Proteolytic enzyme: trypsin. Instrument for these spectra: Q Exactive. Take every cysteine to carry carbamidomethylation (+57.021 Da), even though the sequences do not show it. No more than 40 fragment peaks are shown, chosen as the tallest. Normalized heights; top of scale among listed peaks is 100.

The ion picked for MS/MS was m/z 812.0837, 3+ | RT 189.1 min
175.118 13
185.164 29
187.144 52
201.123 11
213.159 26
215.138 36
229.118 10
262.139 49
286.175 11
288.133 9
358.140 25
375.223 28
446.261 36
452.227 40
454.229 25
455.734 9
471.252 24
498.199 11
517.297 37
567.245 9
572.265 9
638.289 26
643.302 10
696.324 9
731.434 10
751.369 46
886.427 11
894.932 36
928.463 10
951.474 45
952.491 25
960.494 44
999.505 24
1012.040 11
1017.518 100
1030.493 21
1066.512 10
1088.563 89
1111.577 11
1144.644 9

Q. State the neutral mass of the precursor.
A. With 1.00728 as the proton mass, (m/z − 1.00728) × 3 = 2433.229 Da.

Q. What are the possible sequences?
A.
* TLANAIADSAAFSIAGGGDTLAAIDK - 99%

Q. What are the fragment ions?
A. 262.139 y2, 375.223 y3, 446.261 y4, 517.297 y5, 731.434 y7, 960.494 y10, 1017.518 y11, 1088.563 y12, 215.138 b2, 286.175 b3, 471.252 b5, 928.463 b10, 999.505 b11, 1066.512 y23-NH3^2+, 454.229 b5-NH3, 187.144 a2, 201.123 int. SI, 229.118 int. ID